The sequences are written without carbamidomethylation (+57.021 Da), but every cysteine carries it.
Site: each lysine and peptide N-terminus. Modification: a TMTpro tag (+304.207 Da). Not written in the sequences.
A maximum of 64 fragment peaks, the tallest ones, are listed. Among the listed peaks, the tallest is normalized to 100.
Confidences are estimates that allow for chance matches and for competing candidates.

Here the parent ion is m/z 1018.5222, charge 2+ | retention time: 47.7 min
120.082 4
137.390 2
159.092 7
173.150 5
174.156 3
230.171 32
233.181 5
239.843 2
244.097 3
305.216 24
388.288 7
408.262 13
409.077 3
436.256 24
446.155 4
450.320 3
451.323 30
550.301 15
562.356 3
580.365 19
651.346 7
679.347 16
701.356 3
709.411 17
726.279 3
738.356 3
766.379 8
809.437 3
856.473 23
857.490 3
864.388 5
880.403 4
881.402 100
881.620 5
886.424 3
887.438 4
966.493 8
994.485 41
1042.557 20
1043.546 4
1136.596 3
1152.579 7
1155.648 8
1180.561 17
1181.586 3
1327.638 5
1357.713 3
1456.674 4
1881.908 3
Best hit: MNESDIWFEEK
Match confidence: 99%
Mods: only the fixed ones
Chemical formula: C79[13C]14H140N16[15N]4O28S
Calculated mass: 2035.0218 Da
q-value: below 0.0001
Taxon: Mus musculus
Neutral mass: 2035.030 Da
Stretches of unproven order: none
Explained peaks: 120.082 [imm F] | 159.092 [imm W] | 305.216 [whole tag] | 408.262 [a1] | 436.256 [b1] | 446.155 [internal-NESD] | 451.323 [y1] | 550.301 [b2] | 562.356 [y2-H2O] | 580.365 [y2] | 651.346 [a3] | 679.347 [b3] | 709.411 [y3] | 766.379 [b4] | 856.473 [y4] | 864.388 [b5-NH3] | 881.402 [b5] | 966.493 [a6] | 994.485 [b6] | 1042.557 [y5] | 1152.579 [a7] | 1155.648 [y6] | 1180.561 [b7] | 1327.638 [b8] | 1357.713 [y8] | 1456.674 [b9]

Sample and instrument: The origin of the sample is Mus musculus. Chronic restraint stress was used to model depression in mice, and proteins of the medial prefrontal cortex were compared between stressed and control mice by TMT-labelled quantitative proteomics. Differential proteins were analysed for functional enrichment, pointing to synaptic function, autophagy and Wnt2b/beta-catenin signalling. The sample: material: medial prefrontal cortex. Digestion of the proteins employed trypsin. Spectrometer: Orbitrap Fusion Lumos.